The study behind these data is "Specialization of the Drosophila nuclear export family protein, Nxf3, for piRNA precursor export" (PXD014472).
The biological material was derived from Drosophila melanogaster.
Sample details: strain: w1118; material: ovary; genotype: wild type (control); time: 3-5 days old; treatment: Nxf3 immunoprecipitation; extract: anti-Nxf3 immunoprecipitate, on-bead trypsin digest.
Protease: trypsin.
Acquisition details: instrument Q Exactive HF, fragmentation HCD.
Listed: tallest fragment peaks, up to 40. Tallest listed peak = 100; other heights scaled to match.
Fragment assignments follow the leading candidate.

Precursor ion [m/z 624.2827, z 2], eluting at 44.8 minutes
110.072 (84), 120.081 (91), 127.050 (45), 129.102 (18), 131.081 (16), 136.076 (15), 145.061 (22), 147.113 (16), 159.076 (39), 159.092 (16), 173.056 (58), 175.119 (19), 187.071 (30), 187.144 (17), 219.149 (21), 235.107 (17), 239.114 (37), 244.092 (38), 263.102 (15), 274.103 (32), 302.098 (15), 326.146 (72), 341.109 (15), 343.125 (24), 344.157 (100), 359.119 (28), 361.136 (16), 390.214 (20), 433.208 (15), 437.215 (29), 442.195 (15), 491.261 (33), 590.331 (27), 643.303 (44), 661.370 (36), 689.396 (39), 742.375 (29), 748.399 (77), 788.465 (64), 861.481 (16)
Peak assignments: y3 (344.157) | immonium F (120.081) | immonium H (110.072) | y3-H2O (326.146) | b2 (173.056) | y6 (643.303) | DA-CO internal (159.076) | b3 (244.092) | HT internal (239.114) | DA internal (187.071) | y7 (742.375) | DAIH internal (437.215) | b4 (359.119) | a2 (145.061) | DF-CO internal (235.107) | b4-H2O (341.109) | DF internal (263.102) | DAD internal (302.098) | ADFV internal (433.208)
Likeliest peptide: GDADFVDAIHTS (confident, 99%)
Precursor mass error: +3.4 ppm | Intensity explained: 57% | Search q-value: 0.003 | Observed mass: 1246.551 Da | Order taken from the database: G1-D2, D7-I9, H10-S12